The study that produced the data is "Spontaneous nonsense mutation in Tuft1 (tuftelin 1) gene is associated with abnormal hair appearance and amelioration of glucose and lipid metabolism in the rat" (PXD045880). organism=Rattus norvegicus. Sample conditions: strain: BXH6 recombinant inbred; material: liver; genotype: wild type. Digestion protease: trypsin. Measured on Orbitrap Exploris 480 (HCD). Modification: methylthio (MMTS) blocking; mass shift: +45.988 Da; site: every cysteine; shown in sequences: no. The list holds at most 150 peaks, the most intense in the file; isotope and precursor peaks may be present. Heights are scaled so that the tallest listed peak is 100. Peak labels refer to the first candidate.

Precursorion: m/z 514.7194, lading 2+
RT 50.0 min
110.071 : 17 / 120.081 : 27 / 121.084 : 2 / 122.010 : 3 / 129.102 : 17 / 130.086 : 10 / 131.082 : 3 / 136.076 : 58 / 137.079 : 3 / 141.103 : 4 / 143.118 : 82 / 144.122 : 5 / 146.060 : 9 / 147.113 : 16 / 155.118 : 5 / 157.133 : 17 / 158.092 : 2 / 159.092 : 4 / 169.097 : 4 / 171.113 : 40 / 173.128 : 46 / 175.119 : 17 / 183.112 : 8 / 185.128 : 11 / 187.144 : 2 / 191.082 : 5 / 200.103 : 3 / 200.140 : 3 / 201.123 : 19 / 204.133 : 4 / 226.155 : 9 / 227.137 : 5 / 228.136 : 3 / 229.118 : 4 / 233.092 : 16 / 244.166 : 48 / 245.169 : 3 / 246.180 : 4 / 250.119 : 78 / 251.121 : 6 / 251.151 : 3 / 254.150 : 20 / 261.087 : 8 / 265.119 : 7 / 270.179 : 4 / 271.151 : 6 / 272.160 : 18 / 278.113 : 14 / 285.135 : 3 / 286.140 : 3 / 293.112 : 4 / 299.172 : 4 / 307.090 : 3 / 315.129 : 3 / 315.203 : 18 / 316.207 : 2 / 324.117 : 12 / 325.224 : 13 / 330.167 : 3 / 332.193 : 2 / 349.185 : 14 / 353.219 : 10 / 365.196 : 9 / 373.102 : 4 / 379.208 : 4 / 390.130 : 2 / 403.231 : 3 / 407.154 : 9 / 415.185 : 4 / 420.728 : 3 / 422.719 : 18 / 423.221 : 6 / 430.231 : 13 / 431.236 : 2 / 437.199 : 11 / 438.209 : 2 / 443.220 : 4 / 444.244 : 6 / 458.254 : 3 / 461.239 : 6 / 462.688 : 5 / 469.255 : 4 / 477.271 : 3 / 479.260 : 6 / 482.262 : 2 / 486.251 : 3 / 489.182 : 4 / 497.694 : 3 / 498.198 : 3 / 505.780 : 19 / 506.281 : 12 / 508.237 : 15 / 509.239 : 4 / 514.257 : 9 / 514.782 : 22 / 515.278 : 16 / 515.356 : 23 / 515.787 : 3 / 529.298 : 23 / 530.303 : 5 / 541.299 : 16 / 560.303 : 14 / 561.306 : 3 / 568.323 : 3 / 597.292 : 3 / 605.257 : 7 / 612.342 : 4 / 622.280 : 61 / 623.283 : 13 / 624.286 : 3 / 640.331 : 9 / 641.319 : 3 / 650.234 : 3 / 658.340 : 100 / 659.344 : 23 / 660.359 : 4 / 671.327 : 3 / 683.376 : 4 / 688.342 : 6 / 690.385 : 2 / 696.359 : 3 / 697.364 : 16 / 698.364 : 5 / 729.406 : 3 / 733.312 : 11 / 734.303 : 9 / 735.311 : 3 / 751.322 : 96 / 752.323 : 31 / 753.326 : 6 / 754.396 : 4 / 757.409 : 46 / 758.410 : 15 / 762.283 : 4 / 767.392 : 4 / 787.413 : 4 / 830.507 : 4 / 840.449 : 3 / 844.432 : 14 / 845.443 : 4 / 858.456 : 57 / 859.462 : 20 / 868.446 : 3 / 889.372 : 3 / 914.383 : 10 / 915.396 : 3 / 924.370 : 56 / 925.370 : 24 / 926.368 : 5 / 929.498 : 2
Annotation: 175.119 y(1)+, 324.117 y(2)+, 437.199 y(3)+, 508.237 y(4)+, 622.280 y(5)+, 751.322 y(6)+, 914.383 y(7)+, 278.113 b(2)+, 407.154 b(3)+, 158.092 y(1)-NH3+, 307.090 y(2)-NH3+, 605.257 y(5)-NH3+, 733.312 y(6)-H2O+, 734.303 y(6)-NH3+, 261.087 b(2)-NH3+, 390.130 b(3)-NH3+, 250.119 a(2)+, 299.172 internal-NAL, 315.129 internal-ENA, 136.076 imm. Y, 137.079 imm. Y isotope, 251.121 a(2)+ isotope, 509.239 y(4)+ isotope, 623.283 y(5)+ isotope, 624.286 y(5)+ 2nd isotope, 735.311 y(6)-NH3+ isotope, 752.323 y(6)+ isotope, 753.326 y(6)+ 2nd isotope
Likeliest peptide: NYENALCR
Probability correct: 99%
Monoisotopic mass: 1027.4215 Da
Intensity explained: 27%
Backbone bonds with an ion: 7 of 7
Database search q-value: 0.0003
Precursor neutral mass: 1027.424 Da
Residues whose order the peaks leave open: none